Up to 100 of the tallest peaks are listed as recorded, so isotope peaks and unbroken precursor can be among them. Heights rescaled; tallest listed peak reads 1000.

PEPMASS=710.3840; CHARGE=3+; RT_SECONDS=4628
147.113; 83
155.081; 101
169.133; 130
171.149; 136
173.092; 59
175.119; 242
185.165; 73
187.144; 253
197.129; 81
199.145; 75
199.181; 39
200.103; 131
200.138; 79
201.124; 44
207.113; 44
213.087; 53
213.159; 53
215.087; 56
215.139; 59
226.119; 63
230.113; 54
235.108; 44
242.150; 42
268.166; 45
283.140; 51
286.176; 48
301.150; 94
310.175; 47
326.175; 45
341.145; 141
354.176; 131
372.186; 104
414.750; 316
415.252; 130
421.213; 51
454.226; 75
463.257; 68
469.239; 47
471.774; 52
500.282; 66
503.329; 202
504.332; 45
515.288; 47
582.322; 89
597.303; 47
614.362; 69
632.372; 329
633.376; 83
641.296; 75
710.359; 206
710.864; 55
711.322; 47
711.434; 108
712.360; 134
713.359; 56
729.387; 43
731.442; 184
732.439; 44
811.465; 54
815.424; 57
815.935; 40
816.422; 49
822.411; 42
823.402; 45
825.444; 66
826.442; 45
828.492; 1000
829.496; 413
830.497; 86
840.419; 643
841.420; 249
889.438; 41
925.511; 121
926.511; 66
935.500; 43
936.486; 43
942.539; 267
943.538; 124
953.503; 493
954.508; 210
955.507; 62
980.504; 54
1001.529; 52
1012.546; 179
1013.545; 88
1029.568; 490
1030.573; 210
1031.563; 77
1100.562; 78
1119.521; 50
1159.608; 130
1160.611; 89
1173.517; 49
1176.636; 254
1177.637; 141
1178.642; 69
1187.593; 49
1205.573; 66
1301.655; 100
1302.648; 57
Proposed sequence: no peptide assigned
Measured neutral mass: 2128.130 Da

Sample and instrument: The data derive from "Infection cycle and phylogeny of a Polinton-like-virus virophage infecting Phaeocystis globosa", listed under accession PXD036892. Sample details: method: Q Exactive HF. Protein cleavage by trypsin. Fragmented by HCD.